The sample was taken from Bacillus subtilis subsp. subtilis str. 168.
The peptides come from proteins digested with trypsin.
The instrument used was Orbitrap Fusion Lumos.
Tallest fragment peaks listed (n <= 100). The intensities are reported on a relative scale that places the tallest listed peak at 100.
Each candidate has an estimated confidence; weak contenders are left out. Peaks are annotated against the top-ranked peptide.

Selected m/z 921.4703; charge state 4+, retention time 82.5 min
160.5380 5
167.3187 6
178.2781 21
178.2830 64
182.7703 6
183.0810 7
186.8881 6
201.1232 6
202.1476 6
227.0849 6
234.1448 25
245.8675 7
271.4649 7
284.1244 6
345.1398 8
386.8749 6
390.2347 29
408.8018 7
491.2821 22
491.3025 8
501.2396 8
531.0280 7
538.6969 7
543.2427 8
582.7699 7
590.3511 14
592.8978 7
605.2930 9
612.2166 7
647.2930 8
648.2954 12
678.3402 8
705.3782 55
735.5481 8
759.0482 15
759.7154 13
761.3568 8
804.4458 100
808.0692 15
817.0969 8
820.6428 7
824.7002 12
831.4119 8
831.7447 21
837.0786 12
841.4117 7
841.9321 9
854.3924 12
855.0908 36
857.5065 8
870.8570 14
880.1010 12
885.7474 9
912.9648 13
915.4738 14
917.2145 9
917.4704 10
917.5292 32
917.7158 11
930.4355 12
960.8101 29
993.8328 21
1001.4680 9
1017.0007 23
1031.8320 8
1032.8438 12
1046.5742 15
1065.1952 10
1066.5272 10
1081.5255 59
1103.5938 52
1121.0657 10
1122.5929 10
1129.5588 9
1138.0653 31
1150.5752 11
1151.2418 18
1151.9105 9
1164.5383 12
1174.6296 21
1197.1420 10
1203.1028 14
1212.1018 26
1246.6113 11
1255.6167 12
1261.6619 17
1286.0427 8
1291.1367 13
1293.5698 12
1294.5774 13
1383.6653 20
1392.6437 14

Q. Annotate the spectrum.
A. 201.1232 VT internal, 234.1448 y2, 345.1398 SAGE internal, 390.2347 y4, 491.2821 y5, 501.2396 b9++, 582.7699 b10++, 590.3511 y6, 647.2930 b11++, 678.3402 b18+++, 705.3782 y7, 759.0482 b20+++, 804.4458 y8, 808.0692 b21+++, 837.0786 b22+++, 917.2145 precursor-NH3++++, 917.4704 precursor-NH3++++ 13C, 917.5292 y9, 917.7158 precursor-NH3++++ 13C2, 930.4355 b8, 1001.4680 b9, 1017.0007 b18++, 1031.8320 b28+++, 1046.5742 y10, 1081.5255 b19++, 1103.5938 y11, 1129.5588 b20-NH3++, 1138.0653 b20++, 1150.5752 b32+++, 1164.5383 b10, 1174.6296 y12, 1246.6113 b22-NH3++, 1261.6619 y13, 1293.5698 b11, 1294.5774 b11 13C, 1383.6653 b25++, 1392.6437 b12

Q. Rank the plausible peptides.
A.
1) ELRGVEMDAYEVGQEVKVEIFSAGEIVDVTGVSK (confidence 98%)

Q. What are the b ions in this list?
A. b8, b9, b10, b11, b12, b18, b19, b20, b21, b22, b25, b28 and b32.

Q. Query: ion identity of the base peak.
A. Assignment for m/z 804.4458: y8, i.e. the last 8 residues (VDVTGVSK), charge 1+.

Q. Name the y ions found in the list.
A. y2, y4, y5, y6, y7, y8, y9, y10, y11, y12 and y13.